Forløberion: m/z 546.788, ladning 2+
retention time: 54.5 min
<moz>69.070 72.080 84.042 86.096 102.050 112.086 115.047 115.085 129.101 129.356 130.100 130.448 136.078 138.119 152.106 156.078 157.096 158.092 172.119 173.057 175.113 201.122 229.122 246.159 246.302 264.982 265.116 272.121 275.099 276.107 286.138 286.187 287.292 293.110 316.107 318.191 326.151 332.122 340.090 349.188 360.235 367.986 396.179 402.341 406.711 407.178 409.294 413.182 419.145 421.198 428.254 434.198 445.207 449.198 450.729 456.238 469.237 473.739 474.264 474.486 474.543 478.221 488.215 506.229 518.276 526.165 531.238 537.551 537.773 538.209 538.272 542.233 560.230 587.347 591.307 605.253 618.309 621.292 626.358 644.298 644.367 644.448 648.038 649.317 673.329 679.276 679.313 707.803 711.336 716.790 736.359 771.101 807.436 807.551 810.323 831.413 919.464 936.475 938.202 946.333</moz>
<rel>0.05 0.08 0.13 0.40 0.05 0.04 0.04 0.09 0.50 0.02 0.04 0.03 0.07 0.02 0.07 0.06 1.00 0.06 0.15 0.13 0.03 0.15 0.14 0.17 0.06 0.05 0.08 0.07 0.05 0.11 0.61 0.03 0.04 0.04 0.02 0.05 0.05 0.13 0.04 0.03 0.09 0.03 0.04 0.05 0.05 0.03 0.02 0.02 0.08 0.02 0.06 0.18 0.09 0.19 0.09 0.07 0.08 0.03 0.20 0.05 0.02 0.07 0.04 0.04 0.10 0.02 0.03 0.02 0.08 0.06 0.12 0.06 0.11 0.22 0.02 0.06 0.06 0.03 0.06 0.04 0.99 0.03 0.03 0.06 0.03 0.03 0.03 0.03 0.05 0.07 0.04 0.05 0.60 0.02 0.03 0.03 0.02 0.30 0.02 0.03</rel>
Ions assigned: y2 (246.159), y4 (474.264), y5 (587.347), y6 (644.367), y7 (807.436), y8 (936.475), y9^2 (518.276), b2 (157.096), b3 (286.138), b4 (449.198), b5 (506.229), y1-NH3 (158.092), y6-H2O (626.358), y8-NH3 (919.464), b5-H2O (488.215), a2 (129.101), parent-H2O^2 (537.773), parent-NH3^2 (538.272), int EY-CO (265.116), int EY-H2O (275.099), int EY (293.110), imm. V (72.080), imm. L/I (86.096), imm. R-NH3 (112.086), imm. Y (136.078)
Matches: {"GVEYGLDIAR": 0.99}
PTMs: none
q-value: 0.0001
Organism: Haloferax mediterranei
Measured neutral mass: 1091.561 Da
Stretches of unproven order: D7-I8, A9-R10

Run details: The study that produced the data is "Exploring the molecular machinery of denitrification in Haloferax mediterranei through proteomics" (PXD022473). In terms of species, the sample is from Haloferax mediterranei ATCC 33500. Sample conditions: strain: R-4 (ATCC 33500); material: membrane fraction (detergent micelles); genotype: wild type; treatment: anaerobic with 50 mM nitrate (denitrifying); time: 6 days anaerobic incubation; medium: 20% salt water with 0.5% yeast extract; extract: Triton X-100 solubilised membrane proteins; method: reversed-phase peptide LC, positive ESI QTOF, Auto MS/MS. The proteins had been digested by trypsin. Fragmentation | CID.